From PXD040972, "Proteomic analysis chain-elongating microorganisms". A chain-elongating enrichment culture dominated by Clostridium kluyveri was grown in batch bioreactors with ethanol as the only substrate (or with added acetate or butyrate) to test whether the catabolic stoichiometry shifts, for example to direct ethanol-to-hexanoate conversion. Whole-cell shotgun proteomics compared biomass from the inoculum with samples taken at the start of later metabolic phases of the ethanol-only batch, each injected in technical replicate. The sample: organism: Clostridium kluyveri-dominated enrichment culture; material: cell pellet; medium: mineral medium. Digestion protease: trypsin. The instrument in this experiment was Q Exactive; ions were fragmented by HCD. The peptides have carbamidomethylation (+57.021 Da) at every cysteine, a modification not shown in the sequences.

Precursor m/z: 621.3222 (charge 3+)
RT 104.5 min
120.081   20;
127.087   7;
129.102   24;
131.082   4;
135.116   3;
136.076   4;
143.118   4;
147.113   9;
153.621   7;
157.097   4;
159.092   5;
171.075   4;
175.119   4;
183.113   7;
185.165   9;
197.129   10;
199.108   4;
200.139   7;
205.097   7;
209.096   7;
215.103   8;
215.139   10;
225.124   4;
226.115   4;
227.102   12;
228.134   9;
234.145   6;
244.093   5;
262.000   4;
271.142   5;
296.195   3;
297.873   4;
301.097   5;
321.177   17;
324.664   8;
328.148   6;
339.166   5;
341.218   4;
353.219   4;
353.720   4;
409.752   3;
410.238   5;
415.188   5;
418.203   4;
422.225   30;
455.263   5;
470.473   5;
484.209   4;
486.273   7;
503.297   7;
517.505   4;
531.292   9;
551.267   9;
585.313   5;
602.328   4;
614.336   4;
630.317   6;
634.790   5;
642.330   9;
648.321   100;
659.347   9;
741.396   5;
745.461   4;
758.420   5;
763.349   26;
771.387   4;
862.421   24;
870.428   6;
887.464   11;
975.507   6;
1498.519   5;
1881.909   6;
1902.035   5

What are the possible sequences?
FGVNLAGVEIVDPETSSK
Probability correct: 99%

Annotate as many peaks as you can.
147.113: y1 | 234.145: y2 | 321.177: y3 | 422.225: y4 | 551.267: y5 | 648.321: y6 | 324.664: y6(2+) | 763.349: y7 | 862.421: y8 | 975.507: y9 | 205.097: b2 | 531.292: b5 | 602.328: b6 | 659.347: b7 | 758.420: b8 | 887.464: b9 | 129.102: y1-18 | 771.387: y15-17(2+) | 642.330: b7-17 | 741.396: b8-17 | 870.428: b9-17 | 503.297: a5 | 157.097: int GV | 199.108: int PE-28 | 200.139: int NL-28 | 215.103: int VD | 227.102: int PE | 228.134: int NL | 271.142: int GVN | 328.148: int PET | 341.218: int LAGV | 120.081: Imm-F

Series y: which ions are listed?
y1, y2, y3, y4, y5, y6, y7, y8 and y9.

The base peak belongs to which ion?
m/z 648.321: y6, the last 6 residues (PETSSK), charge 1+.